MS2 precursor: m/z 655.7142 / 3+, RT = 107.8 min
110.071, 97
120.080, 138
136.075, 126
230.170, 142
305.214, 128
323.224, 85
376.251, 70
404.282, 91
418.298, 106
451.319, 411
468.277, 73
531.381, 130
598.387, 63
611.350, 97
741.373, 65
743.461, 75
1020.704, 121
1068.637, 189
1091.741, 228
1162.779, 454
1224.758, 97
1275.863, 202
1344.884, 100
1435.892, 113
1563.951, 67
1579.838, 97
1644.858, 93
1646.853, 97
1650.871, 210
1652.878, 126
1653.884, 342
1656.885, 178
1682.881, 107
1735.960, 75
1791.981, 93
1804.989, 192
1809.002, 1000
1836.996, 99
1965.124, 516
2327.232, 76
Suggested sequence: none found
Observed mass: 1964.121 Da

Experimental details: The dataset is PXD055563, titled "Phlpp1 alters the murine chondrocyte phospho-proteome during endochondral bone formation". The material is from Mus musculus. Sample details: material: chondrocytes; extract: total protein (unenriched); fraction: 01. The digest was prepared with trypsin. Analysis was carried out on Orbitrap Fusion Lumos.